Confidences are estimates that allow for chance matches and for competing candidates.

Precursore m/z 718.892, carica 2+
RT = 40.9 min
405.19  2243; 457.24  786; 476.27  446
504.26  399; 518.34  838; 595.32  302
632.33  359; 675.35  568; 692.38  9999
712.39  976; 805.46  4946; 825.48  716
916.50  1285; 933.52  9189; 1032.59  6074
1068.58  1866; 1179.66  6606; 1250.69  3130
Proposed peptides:
#1 WAFVQLPYSAVR	99%
Calculated monoisotopic mass: 1435.7612 Da | Intensity explained: 89% | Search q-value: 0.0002 | Source protein: Protein TAB2 homolog, chloroplastic (ATAB2, Q9SFB3) | Protein positions: 232-243 | Protein's organism: Arabidopsis thaliana | Residues whose order the peaks leave open: Y8-R12
Fragment assignments:
- b3, 405.19
- a4, 476.27
- b4, 504.26
- y5, 595.32
- y6-NH3, 675.35
- y6, 692.38
- y7, 805.46
- y8-NH3, 916.50
- y8, 933.52
- y9, 1032.59
- y10, 1179.66
- y11, 1250.69

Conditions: The sample was taken from Arabidopsis thaliana. Sample details: strain: Col-0; time: 2.5 weeks growth; medium: soil, 16 hour photoperiod. Digested with trypsin. Spectra from Q Exactive.